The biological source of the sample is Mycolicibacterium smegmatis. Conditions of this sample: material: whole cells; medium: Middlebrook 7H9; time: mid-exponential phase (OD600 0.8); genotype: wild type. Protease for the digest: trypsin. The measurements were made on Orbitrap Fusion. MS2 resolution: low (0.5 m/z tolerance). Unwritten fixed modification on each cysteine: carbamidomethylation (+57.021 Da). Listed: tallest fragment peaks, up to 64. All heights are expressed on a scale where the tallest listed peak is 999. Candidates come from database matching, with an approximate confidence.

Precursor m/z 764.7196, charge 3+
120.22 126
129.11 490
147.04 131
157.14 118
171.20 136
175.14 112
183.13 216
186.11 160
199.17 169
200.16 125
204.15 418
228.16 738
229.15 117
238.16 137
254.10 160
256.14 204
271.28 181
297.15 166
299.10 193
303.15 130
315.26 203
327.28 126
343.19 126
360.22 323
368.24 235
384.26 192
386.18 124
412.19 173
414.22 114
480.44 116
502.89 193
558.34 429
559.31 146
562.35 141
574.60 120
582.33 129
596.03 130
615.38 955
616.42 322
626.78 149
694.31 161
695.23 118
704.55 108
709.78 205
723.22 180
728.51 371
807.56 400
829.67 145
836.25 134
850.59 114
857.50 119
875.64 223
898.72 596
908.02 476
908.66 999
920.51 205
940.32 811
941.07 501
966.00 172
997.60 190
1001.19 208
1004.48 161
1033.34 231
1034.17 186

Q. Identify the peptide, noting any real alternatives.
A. AGVADPNRPTGSFM(ox)FLGPTGVGK
Certainty: 99%

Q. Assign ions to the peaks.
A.
imm(F) 120.22
b2 129.11
y1 147.04
y2-H2O 186.11
y2 204.15
b3 228.16
b4 299.10
y3 303.15
y4-NH3 343.19
y4 360.22
a5 386.18
b5 414.22
y6 558.34
y6 isotope 559.31
b12 2+ 562.35
y7 615.38
y7 isotope 616.42
y8 728.51
y9-H2O 857.50
y9 875.64
y18 2+ 940.32
y19 2+ 997.60
y20 2+ 1033.34

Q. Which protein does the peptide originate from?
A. Chaperone protein ClpB (clpB, I7G296), residues 591 to 613.

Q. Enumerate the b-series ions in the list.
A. b2, b3, b4, b5 and b12.